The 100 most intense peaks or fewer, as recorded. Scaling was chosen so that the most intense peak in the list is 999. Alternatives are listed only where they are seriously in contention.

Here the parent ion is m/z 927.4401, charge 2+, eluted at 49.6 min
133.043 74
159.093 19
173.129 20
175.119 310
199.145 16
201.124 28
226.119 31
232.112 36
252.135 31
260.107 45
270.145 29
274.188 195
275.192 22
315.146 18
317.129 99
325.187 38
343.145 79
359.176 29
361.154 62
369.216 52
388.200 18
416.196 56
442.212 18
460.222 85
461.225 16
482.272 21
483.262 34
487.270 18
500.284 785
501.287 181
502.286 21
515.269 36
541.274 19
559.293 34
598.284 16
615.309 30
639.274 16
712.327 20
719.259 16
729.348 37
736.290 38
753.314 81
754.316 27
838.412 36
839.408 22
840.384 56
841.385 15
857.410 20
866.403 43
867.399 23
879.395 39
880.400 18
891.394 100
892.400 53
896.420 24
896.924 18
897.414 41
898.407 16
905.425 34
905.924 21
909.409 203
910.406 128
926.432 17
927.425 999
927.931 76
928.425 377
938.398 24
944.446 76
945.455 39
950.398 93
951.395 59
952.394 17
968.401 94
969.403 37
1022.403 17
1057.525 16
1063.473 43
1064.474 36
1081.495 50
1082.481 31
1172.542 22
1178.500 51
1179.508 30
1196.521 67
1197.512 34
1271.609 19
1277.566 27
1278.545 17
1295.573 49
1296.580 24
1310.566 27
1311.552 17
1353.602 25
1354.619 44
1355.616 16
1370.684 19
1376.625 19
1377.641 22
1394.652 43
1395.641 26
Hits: {"VTC[Carbamidomethyl]VVVDISQNDPEVR with an aluminium ion in place of three protons (+23.958 Da); the site is not settled": "90%"}
Precursor neutral mass: 1852.866 Da
Peak identities:
ion	m/z
y1+	175.119
y2+	274.188
y4+	500.284
y5+	615.309
y6+	729.348
y7+	857.410
y8+	944.446
y9+	1057.525
y10+	1196.521
y11+	1295.573
y12+	1394.652
b2+	201.124
b3+	361.154
b4+	460.222
b5+	559.293
y4-H2O+	482.272
y4-NH3+	483.262
y5-NH3+	598.284
y6-NH3+	712.327
y7-NH3+	840.384
y10-H2O+	1178.500
y11-H2O+	1277.566
y11-NH3+	1278.545
y12-H2O+	1376.625
y12-NH3+	1377.641
b3-H2O+	343.145
b4-H2O+	442.212
b5-H2O+	541.274
a2+	173.129
int VV	199.145
int C[Carbamidomethyl]V-CO	232.112
int C[Carbamidomethyl]V	260.107
int C[Carbamidomethyl]VV	359.176
imm(C(cam))	133.043
y2+ 13C	275.192
b4+ 13C	461.225
y4+ 13C	501.287
y4+ 13C2	502.286
y7-NH3+ 13C	841.385
y8+ 13C	945.455
y10-H2O+ 13C	1179.508
y11+ 13C	1296.580

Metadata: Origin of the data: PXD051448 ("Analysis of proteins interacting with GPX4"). Organism of origin: Homo sapiens. Conditions of this sample: strain: A375; material: cell lysate; genotype: overexpression of Flag-GPX4; extract: anti-Flag immunoprecipitation. The proteins underwent trypsin digestion. MS instrument: LTQ Orbitrap | fragmentation: HCD.